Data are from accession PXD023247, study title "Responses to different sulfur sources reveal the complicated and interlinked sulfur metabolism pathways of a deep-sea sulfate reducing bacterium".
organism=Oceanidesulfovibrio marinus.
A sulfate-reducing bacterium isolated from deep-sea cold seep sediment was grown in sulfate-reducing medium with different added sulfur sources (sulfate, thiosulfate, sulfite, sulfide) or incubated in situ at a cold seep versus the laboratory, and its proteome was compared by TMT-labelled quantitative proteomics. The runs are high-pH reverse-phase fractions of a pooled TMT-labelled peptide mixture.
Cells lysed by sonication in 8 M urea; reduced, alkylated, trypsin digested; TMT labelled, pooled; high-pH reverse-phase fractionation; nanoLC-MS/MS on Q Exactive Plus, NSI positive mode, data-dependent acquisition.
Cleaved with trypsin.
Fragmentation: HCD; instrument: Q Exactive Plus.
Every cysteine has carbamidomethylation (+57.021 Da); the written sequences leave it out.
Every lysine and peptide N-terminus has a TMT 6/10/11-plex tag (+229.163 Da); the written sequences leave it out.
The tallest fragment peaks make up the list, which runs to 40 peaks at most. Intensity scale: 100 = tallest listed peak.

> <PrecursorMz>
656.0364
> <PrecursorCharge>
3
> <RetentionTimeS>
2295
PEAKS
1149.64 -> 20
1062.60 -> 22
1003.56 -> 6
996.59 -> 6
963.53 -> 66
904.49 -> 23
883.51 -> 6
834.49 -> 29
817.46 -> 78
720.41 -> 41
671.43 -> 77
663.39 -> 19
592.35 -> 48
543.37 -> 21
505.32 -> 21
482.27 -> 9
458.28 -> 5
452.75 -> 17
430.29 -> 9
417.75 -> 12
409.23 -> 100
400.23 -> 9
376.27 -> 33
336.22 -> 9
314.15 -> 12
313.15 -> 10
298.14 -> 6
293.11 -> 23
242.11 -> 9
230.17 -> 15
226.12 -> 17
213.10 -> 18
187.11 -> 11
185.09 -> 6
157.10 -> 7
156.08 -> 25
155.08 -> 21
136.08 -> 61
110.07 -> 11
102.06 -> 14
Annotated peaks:
  376.27 y1+ +K
  505.32 y2+ +E
  592.35 y3+ +S
  663.39 y4+ +A
  720.41 y5+ +G
  817.46 y6+ +P
  409.23 y6++
  904.49 y7+ +S
  452.75 y7++
  1003.56 y8+ +V
  430.29 b2+ +LS
  543.37 b3+ +L
  671.43 b4+ +Q
  834.49 b5+ +Y
  963.53 b6+ +E
  1062.60 b7+ +V
  1149.64 b8+ +S
  400.23 y6-H2O++
  155.08 internal PG
  157.10 internal SP-CO
  185.09 internal SP
  187.11 internal VS
  226.12 internal PGA
  242.11 internal SPG
  293.11 internal YE
  313.15 internal SPGA
  102.06 imm E
  136.08 imm Y
  230.17 tag ion
Rank 1: LSLQYEVSPGASEK
Assignment confidence: near certain, 99%
Chemical formula: C82[13C]8H146N18[15N]2O28 | Mass error: +2.5 ppm | Bond coverage: 12 of 13 | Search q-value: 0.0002 | Protein match: ParB/Sulfiredoxin domain-containing protein (E8L03_15305, A0ABX6NI30) | Order not fixed by the main ion series: L1-S2